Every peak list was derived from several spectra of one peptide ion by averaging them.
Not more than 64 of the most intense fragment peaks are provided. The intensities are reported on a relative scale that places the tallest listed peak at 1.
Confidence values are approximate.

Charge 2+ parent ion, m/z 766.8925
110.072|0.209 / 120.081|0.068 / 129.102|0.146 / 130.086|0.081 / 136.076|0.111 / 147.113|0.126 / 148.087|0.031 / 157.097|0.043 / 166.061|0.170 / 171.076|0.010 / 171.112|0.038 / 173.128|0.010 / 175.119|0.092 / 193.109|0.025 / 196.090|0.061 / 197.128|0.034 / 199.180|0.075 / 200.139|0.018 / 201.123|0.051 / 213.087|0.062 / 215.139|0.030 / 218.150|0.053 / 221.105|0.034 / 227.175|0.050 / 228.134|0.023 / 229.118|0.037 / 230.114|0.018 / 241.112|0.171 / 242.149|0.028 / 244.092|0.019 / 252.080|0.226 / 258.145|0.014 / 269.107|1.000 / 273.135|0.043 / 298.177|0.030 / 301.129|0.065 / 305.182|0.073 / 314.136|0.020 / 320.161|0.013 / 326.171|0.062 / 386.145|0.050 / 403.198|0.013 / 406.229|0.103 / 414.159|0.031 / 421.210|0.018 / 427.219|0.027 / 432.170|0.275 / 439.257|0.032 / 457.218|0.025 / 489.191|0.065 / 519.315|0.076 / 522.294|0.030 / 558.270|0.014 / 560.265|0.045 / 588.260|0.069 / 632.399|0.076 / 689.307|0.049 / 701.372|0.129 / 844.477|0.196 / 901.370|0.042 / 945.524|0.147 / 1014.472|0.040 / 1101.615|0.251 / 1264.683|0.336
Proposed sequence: MHYGVTPDILTSAK
Probability: 99%
Competing matches: n/a
Elemental formula: C68H109N17O21S; Calculated monoisotopic mass: 1531.7705 Da; Intensity explained: 82%; Bonds covered: 12 of 13; Protein's organism: Escherichia coli; Order taken from the database: P7-D8
Interpreted peaks: 147.11 (y1+); 218.15 (y2+); 305.18 (y3+); 406.23 (y4+); 519.32 (y5+); 632.40 (y6+); 844.48 (y8+); 945.52 (y9+); 1101.62 (y11+); 1264.68 (y12+); 701.37 (y13++); 269.11 (b2+); 432.17 (b3+); 489.19 (b4+); 588.26 (b5+); 689.31 (b6+); 1014.47 (b9+); 129.10 (y1-H2O+); 130.09 (y1-NH3+); 200.14 (y2-H2O+); 201.12 (y2-NH3+); 414.16 (b3-H2O+); 241.11 (a2+); 560.27 (a5+); 157.10 (internal GV); 197.13 (internal LT-H2O); 199.18 (internal IL-CO); 213.09 (internal PD); 215.14 (internal LT); 227.18 (internal IL); 229.12 (internal DI); 258.15 (internal GVT); 273.14 (internal HY-CO); 298.18 (internal VTP); 301.13 (internal HY); 314.14 (internal TPD); 320.16 (internal YGV); 326.17 (internal PDI); 421.21 (internal YGVT); 427.22 (internal TPDI); 439.26 (internal PDIL); 457.22 (internal HYGV); 110.07 (immonium H); 136.08 (immonium Y)

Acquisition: The sample originates from Escherichia coli. Fragmented by HCD.